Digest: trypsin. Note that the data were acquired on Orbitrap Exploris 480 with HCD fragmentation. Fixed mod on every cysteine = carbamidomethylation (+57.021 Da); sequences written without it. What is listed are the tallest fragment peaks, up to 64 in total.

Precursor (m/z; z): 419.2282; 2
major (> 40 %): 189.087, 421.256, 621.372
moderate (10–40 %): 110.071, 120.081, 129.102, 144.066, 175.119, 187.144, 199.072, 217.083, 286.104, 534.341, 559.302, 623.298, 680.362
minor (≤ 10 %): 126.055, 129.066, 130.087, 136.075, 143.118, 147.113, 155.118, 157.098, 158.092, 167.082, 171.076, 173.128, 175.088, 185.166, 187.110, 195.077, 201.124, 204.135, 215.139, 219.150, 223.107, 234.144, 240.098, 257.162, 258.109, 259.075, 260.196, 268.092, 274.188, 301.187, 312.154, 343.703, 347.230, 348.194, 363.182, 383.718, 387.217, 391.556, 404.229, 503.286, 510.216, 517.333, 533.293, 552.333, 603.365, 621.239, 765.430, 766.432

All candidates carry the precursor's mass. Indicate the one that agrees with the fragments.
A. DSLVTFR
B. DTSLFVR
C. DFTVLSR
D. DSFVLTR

B: DTSLFVR. The b and y ions that match come to 1 for A, 6 for B, 1 for C and 1 for D.

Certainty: very high, 99%
Peaks accounted for: 120.081 = imm F | 158.092 = y1-NH3+ | 173.128 = int. SL-CO | 175.119 = y1+ | 189.087 = a2+ | 199.072 = b2-H2O+ | 201.124 = int. SL | 217.083 = b2+ | 257.162 = y2-NH3+ | 274.188 = y2+ | 286.104 = b3-H2O+ | 348.194 = int. SLF | 404.229 = y3-NH3+ | 421.256 = y3+ | 534.341 = y4+ | 603.365 = y5-H2O+ | 621.372 = y5+